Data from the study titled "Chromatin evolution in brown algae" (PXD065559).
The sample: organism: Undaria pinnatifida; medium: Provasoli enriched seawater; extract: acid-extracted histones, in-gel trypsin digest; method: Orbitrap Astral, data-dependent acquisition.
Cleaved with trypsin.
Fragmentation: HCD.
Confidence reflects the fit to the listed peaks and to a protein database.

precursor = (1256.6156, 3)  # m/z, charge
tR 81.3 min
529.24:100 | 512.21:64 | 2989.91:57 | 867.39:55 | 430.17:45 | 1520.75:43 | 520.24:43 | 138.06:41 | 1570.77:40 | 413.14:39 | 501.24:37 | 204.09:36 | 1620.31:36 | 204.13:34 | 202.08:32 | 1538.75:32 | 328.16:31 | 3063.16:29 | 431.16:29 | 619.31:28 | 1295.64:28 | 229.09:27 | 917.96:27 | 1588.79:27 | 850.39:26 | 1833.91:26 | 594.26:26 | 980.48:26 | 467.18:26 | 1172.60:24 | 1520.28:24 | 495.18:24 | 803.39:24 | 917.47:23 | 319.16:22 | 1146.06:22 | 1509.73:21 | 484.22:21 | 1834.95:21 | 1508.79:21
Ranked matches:
#1 SNNNVVTSSFEGQITDIQPLDKGETLITM(ox)VNSN(deam)GK | 0.90
Molecular formula: C158H259N43O61S
Monoisotopic mass: 3766.8207 Da
Share of listed intensity explained: 54%
Bond coverage: 12 of 34
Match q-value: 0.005
Protein: Cytochrome f (petA, A0A6B7IKI2)
Location: 197-231
Peaks accounted for: y2 at 204.13, y3 at 319.16, y5 at 520.24, y6 at 619.31, y8 at 867.39, y9 at 980.48, y17 at 1833.91, y17 2+ at 917.47, y21 2+ at 1146.06, y29 2+ at 1570.77, y30 2+ at 1620.31, b2 at 202.08, b4 at 430.17, b5 at 529.24, y15-H2O 2+ at 803.39, b4-NH3 at 413.14, b5-NH3 at 512.21, int(NN) at 229.09, int(NNV) at 328.16